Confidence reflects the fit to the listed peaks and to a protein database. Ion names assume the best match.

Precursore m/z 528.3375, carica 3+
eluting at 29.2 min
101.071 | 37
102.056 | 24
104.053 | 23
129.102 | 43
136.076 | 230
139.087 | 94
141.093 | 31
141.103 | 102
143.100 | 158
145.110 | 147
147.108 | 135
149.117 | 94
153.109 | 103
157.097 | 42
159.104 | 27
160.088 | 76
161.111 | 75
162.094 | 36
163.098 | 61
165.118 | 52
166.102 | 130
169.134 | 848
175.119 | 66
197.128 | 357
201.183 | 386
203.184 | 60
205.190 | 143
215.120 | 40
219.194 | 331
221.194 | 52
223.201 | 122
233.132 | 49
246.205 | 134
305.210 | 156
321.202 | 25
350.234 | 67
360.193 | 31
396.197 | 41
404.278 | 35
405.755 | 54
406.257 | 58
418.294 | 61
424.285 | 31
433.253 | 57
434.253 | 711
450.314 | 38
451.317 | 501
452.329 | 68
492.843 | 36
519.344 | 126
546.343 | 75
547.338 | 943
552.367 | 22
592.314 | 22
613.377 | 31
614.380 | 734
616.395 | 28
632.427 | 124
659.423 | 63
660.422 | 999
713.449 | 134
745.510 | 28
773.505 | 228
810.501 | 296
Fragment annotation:
102.056 immonium E
136.076 immonium Y
169.134 PV-CO internal
197.128 PV internal
305.210 intact tag
360.193 PVY internal
405.755 y4 2+
406.257 a1
434.253 b1
451.317 y1
519.344 a2
547.338 b2
614.380 y2
632.427 a3
660.422 b3
713.449 y3
745.510 a4
773.505 b4
810.501 y4
Suggested sequence: [iTRAQ8plex]-EILLPVYK[iTRAQ8plex]
How sure: about even, 50%
Other contenders: [iTRAQ8plex]-EILIPVYK[iTRAQ8plex], about even, 50%
Observed mass: 1581.991 Da

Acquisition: Sample from Acanthochromis polyacanthus. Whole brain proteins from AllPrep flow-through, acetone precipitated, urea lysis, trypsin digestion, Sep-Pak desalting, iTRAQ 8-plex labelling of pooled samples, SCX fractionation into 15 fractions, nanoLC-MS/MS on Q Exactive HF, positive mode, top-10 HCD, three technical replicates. Sample conditions: material: whole brain; time: juvenile, 5 weeks old; extract: protein, tryptic peptides, SCX fractionated; mixed channels: control and elevated CO2 (short-term, long-term, inter-generational) for sensitive and tolerant parental phenotypes. Digest: trypsin. Data acquired on Q Exactive HF.